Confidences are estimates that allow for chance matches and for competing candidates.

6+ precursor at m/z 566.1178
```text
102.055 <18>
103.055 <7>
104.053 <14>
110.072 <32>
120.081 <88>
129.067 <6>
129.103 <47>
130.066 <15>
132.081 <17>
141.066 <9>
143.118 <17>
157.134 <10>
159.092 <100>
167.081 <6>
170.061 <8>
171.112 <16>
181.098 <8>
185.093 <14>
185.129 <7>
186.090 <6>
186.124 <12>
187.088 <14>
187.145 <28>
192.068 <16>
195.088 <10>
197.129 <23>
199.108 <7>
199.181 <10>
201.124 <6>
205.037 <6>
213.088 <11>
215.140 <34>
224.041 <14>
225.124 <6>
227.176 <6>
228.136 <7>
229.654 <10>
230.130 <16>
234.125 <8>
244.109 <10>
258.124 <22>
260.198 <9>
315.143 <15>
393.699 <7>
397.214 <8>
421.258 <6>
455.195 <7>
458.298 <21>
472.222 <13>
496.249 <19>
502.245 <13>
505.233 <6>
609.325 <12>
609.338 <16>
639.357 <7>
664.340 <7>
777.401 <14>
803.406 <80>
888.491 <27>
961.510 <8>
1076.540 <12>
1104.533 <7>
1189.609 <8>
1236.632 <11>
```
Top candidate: EIEADKHDAIILNFANPDMVGHSGMVEPTIK [low]
Precursor neutral mass: 3390.663 Da
Fragment ions: 102.055 -> a1 | 104.053 -> imm(M) | 110.072 -> imm(H) | 120.081 -> imm(F) | 129.103 -> y1-H2O | 215.140 -> a2 | 225.124 -> b2-H2O | 229.654 -> y4++ | 260.198 -> y2 | 458.298 -> y4 | 505.233 -> b9++ | 609.325 -> b11-H2O++ | 961.510 -> y9 | 1104.533 -> b10-H2O | 1236.632 -> y12-H2O

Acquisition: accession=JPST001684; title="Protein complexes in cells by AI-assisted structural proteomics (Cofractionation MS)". The sample is from Bacillus subtilis subsp. subtilis str. 168. Sample conditions: strain: 168. Cleaved with trypsin. These spectra were measured on Q Exactive.